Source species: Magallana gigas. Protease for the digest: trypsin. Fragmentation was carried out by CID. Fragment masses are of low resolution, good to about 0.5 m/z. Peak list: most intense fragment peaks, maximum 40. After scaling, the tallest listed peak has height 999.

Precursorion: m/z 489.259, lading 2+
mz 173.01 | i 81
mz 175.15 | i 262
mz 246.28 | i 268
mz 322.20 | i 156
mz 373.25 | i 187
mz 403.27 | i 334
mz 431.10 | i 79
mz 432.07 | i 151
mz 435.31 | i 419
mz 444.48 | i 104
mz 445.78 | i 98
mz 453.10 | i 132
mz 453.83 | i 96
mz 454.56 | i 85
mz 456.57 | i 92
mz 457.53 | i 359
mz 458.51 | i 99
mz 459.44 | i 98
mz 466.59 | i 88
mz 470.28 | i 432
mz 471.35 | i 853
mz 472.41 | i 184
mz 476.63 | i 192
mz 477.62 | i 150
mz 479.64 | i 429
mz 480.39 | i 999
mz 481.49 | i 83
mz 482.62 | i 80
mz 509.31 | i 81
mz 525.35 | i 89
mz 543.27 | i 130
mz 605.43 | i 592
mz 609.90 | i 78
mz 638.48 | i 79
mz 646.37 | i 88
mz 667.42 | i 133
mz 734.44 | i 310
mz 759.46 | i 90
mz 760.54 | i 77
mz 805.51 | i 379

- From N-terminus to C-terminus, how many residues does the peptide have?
  Residue count: 9.

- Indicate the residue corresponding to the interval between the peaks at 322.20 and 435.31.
  The distance between the peaks is 113.11, which fits the residue mass of leucine or isoleucine (L/I), 113.08.

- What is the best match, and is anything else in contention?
  - ATAEGILM(+15.99)R | secure, 99%

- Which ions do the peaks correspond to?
  480.39 precursor-H2O++; 605.43 y5; 435.31 y3; 805.51 y7; 403.27 y7++; 734.44 y6; 175.15 y1; 373.25 b4; 322.20 y2; 543.27 b6; 453.83 y8++; 525.35 b6-H2O; 173.01 b2; 638.48 b7-H2O

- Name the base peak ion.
  You are looking at precursor-H2O++ at m/z 480.39, which corresponds to the whole peptide after loss of water.

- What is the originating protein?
  Neutral alpha-glucosidase AB (CGI_10028648, K1RB91), residues 573 to 581; number of other genes with the same peptide: 1.